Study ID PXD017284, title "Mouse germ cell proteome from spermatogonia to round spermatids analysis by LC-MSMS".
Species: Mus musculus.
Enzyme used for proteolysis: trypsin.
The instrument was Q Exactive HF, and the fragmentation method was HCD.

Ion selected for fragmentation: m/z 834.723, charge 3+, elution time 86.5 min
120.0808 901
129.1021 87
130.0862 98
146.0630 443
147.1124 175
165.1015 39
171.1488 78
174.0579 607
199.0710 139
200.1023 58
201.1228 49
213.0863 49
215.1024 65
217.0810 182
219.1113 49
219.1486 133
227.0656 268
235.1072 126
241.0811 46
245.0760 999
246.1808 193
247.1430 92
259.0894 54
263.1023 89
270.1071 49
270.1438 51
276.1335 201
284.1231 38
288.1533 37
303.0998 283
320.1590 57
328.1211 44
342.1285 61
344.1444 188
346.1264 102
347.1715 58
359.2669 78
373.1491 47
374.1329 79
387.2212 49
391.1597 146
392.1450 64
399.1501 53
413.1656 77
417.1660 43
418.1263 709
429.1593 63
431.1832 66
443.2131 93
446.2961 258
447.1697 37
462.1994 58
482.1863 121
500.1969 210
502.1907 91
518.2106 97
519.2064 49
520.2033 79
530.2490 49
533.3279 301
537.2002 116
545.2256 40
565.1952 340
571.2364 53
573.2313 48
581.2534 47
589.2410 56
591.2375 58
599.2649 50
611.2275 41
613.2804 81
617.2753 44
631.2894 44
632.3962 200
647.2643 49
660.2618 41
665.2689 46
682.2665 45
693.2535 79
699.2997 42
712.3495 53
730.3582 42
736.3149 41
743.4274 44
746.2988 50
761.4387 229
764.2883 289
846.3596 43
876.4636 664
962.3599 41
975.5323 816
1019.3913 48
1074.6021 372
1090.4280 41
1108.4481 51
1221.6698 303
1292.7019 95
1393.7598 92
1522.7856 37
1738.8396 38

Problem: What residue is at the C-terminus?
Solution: K (lysine).

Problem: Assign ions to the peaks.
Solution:
y1	147.1124
y2	246.1808
y3	359.2669
y4	446.2961
y5	533.3279
y6	632.3962
y7	761.4387
y8	876.4636
y9	975.5323
y10	1074.6021
y11	1221.6698
y12	1292.7019
y13	1393.7598
y14	1522.7856
b1	174.0579
b2	303.0998
b3	418.1263
b4	565.1952
b5	693.2535
b6	764.2883
y1-H2O	129.1021
y1-NH3	130.0862
y7-H2O	743.4274
b8-H2O	962.3599
a1	146.0630
a4	537.2002
int(SE-H2O)	199.0710
int(QA)	200.1023
int(SI)	201.1228
int(VD)	215.1024
int(SE)	217.0810
int(AF)	219.1113
int(FV-CO)	219.1486
int(ED-H2O)	227.0656
int(DF-CO)	235.1072
int(EE-H2O)	241.0811
int(ED)	245.0760
int(FV)	247.1430
int(EE)	259.0894
int(DF)	263.1023
int(SSI-H2O)	270.1438
int(FQ)	276.1335
int(SSI)	288.1533
int(TAF)	320.1590
int(VDE)	344.1444
int(SEE)	346.1264
int(FQA)	347.1715
int(EDF-H2O)	374.1329
int(VSSI)	387.2212
int(DFQ)	391.1597
int(EDF)	392.1450
int(VVDE)	443.2131
int(SEET)	447.1697
int(DFQA)	462.1994
int(EDFQ)	520.2033
immonium F	120.0808

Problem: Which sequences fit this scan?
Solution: [+42.0106]-MEDFQASEETAFVVDEVSSIVK
Probability: 99%

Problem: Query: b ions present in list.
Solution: b1, b2, b3, b4, b5 and b6.